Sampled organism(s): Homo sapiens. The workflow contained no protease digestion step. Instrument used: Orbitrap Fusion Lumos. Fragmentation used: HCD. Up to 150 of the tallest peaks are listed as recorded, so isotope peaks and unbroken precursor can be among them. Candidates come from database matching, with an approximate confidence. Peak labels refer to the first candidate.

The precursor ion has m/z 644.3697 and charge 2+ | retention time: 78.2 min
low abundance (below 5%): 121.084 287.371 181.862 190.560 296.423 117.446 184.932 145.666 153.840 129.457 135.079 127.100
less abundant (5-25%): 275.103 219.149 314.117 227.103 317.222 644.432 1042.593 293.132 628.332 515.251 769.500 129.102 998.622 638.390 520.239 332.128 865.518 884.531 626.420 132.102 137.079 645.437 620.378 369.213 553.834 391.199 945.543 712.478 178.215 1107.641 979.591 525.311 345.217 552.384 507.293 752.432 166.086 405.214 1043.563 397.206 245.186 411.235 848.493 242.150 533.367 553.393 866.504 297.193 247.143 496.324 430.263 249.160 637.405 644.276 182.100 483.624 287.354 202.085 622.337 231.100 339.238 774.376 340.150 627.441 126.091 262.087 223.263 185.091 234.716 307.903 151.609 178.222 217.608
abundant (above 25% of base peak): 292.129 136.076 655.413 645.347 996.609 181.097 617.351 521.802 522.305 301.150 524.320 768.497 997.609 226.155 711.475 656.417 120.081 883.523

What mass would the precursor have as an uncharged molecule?
It is 1286.725 Da, since (m/z − 1.00728) × 2 gives that value.

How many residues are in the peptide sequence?
11 residues long.

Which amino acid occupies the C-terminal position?
L/I, that is, leucine or isoleucine.

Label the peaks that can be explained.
{"132.102": "y(1) +L", "245.186": "y(2) +L", "430.263": "y(4) +AN", "655.413": "y(6) +PK", "768.497": "y(7) +L", "883.523": "y(8) +D", "996.609": "y(9) +L", "292.129": "b(2) +YQ", "405.214": "b(3) +L", "520.239": "b(4) +D", "638.390": "y(6)-NH3", "865.518": "y(8)-H2O", "866.504": "y(8)-NH3", "979.591": "y(9)-NH3", "1107.641": "y(10)-NH3", "553.834": "y(10)-H2O^2", "275.103": "b(2)-NH3", "226.155": "PK internal", "242.150": "QL internal", "297.193": "PKA internal", "339.238": "LPK internal", "411.235": "PKAN internal", "524.320": "PKANL internal", "136.076": "imm Y", "137.079": "imm Y M+1", "293.132": "b(2) M+1", "656.417": "y(6) M+1", "769.500": "y(7) M+1", "884.531": "y(8) M+1", "997.609": "y(9) M+1"}

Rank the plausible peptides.
YQLDLPKANLL 99%

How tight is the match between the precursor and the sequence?
With a calculated m/z of 644.3690, the error comes to +1.1 ppm.

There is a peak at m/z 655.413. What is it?
m/z 655.413 is y(6): the last 6 residues (PKANLL), charge 1+.

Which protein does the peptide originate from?
Mitochondrial import receptor subunit TOM40 homolog (TOMM40, O96008), residues 303 to 313.

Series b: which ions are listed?
b2, b3 and b4.